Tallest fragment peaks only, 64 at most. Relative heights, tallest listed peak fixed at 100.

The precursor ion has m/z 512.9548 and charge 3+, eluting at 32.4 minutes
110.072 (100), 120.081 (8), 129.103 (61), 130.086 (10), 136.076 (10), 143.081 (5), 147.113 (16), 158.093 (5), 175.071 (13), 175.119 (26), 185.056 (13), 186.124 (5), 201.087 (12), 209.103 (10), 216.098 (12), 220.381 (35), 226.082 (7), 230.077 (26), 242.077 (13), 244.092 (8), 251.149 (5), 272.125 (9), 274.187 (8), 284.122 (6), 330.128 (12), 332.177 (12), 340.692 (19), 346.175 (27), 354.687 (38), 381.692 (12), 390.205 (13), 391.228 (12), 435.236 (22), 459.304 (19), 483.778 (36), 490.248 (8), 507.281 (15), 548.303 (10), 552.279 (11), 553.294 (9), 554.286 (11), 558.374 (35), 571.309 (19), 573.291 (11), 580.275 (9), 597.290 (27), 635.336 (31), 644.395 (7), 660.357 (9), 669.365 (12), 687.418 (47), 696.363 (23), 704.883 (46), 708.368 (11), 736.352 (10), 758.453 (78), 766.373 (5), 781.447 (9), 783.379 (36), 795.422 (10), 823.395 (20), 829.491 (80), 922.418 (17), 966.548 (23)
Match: KAEELHAAEVK[+57.0215]VR
How sure: fairly confident, 90%
Modifications: carbamidomethylation on K11
Calculated mass: 1535.8420 Da
Precursor mass error: +0.4 ppm
Matched intensity: 59%
Backbone bonds with an ion: 10 of 12
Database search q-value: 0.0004
Peak annotations:
y1	175.119
y2	274.187
y3	459.304
y4	558.374
y5	687.418
y6	758.453
y7	829.491
y8	966.548
y8^2	483.778
y11^2	669.365
y12^2	704.883
b5	571.309
b6	708.368
b6^2	354.687
b7^2	390.205
b9^2	490.248
y1-NH3	158.093
y11-H2O^2	660.357
y12-NH3^2	696.363
b5-H2O	553.294
b5-NH3	554.286
b6-NH3^2	346.175
b7-NH3^2	381.692
p-NH3^3	507.281
int AA	143.081
int AE	201.087
int HA	209.103
int LH	251.149
int AAE	272.125
int AEE	330.128
immonium H	110.072

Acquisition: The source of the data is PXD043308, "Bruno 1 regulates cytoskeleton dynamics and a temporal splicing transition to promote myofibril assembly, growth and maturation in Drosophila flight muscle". The sample under study is from Drosophila melanogaster. Sample details: material: flight muscle. Protease used: trypsin. These are HCD spectra acquired on Q Exactive HF.